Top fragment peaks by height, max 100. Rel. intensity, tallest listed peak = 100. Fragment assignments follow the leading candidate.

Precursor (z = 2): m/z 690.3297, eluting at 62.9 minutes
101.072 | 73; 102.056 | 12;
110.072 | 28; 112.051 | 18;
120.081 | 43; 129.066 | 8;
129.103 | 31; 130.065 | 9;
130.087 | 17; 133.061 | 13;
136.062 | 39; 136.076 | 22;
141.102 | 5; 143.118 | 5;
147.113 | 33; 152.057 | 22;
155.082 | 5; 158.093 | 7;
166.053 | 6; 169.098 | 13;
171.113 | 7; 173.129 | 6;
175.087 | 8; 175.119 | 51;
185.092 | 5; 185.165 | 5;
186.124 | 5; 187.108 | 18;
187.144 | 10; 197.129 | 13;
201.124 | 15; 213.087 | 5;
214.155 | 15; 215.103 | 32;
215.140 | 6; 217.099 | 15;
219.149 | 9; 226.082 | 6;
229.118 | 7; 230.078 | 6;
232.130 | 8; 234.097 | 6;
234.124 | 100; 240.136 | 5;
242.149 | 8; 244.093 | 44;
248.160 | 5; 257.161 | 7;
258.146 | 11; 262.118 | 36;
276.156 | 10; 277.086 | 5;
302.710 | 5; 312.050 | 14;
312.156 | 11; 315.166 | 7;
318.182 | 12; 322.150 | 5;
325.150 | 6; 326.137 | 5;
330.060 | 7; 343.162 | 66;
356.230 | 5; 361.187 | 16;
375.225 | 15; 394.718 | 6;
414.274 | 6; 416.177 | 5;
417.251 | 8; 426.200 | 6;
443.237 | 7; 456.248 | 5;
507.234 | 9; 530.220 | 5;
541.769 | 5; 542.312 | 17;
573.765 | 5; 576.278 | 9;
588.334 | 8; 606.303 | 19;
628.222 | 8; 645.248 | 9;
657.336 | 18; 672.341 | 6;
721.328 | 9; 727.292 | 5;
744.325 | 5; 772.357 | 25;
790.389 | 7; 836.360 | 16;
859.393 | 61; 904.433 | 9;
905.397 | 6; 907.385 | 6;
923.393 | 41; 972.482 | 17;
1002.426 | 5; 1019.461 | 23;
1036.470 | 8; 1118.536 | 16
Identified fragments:
| m/z | ion |
|---|---|
| 147.11 | y1 |
| 276.16 | y2 |
| 375.23 | y3 |
| 588.33 | y5 |
| 790.39 | y7 |
| 904.43 | y8 |
| 1019.46 | y9 |
| 1118.54 | y10 |
| 262.12 | b2 |
| 361.19 | b3 |
| 129.10 | y1-H2O |
| 130.09 | y1-NH3 |
| 258.15 | y2-H2O |
| 1002.43 | y9-NH3 |
| 234.12 | a2 |
| 416.18 | internal-VDNS |
| 102.06 | imm. E |
| 120.08 | imm. F |
Proposed peptide: NFVDNSDNVVEK (99%)
PTMs: none | Molecular formula: C58H90N16O23 | Matched intensity: 27% | Bonds covered: 8 of 11 | Protein: uS12 prolyl 3-hydroxylase (C17G10.1, Q09973) | Protein positions: 63-74 | Protein's organism: Caenorhabditis elegans | Measured neutral mass: 1378.645 Da

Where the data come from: The study's record names Caenorhabditis elegans and Homo sapiens. Proteolysis: trypsin. Tandem mass spectra were obtained on Q Exactive HF by means of HCD fragmentation.